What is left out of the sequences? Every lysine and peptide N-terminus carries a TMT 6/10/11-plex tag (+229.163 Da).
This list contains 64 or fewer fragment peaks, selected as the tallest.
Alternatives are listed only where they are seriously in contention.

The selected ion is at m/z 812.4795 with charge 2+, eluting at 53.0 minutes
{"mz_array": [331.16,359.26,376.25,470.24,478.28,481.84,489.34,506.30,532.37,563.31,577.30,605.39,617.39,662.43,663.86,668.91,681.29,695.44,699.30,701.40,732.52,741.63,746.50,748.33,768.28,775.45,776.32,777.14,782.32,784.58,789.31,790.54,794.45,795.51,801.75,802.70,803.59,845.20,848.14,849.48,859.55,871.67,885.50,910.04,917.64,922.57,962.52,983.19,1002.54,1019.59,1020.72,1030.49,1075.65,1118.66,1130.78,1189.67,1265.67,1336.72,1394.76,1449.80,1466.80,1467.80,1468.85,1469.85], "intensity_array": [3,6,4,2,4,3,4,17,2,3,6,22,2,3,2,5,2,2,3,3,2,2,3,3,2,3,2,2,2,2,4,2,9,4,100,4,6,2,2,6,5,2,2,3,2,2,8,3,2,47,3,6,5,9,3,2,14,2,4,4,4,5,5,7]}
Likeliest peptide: EFVPFLLNFLR (confidence 0.99)
Mods: only the fixed ones | Intensity explained: 42% | Backbone bonds with an ion: 9 of 10 | Order not shown by the fragments: P4-F5
Assigned peaks: 662.43 y5, 775.45 y6, 1019.59 y8, 1118.66 y9, 1265.67 y10, 359.26 b1, 506.30 b2, 605.39 b3, 849.48 b5, 962.52 b6, 1075.65 b7, 1189.67 b8, 1336.72 b9, 1449.80 b10, 331.16 a1, 478.28 a2, 577.30 a3, 803.59 precursor-H2O++, 776.32 y6 iso1, 1020.72 y8 iso1

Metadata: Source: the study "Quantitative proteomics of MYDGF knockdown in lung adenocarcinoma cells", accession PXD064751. The origin of the sample is Homo sapiens. Protease: trypsin. The peptide ions were fragmented by CID; the mass spectrometer was Orbitrap Fusion Lumos. Low-resolution MS/MS; allow 0.5 m/z on fragment masses.